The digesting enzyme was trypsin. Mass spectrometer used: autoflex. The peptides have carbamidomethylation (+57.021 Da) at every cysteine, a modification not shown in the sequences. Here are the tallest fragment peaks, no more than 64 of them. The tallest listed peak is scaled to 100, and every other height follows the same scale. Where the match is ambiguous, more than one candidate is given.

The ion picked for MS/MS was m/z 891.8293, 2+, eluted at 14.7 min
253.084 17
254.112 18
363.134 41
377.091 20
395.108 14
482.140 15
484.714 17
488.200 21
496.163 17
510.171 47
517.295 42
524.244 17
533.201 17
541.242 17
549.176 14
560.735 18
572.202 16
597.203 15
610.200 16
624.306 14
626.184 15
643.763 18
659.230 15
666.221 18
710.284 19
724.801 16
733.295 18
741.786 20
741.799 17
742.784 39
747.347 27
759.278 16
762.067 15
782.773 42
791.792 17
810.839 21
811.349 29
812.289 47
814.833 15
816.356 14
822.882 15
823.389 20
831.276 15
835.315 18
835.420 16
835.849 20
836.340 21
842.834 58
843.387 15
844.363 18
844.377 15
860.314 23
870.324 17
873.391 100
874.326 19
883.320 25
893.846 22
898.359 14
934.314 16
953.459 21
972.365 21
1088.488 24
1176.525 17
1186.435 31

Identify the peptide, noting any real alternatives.
TTCM(ox)SSQGS(ph)DDEQIK
ID confidence: 95%

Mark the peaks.
- y8-H3PO4, 873.391
- parent-H3PO4++, 842.834
- b4, 510.171
- b7, 812.289
- y4, 517.295
- b3, 363.134
- y6, 747.347
- parent-NH3++, 883.320
- y10-H3PO4, 1088.488
- int. CM(ox)S-H2O, 377.091
- b6-H2O, 666.221
- b5-CH4SO, 533.201
- y13-H3PO4++, 741.799
- int. CM(ox)SS, 482.140
- b5, 597.203
- int. CM(ox)S, 395.108

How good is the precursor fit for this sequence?
The m/z calculates to 891.8315, so the error is -2.5 ppm.

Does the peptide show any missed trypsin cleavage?
No missed sites.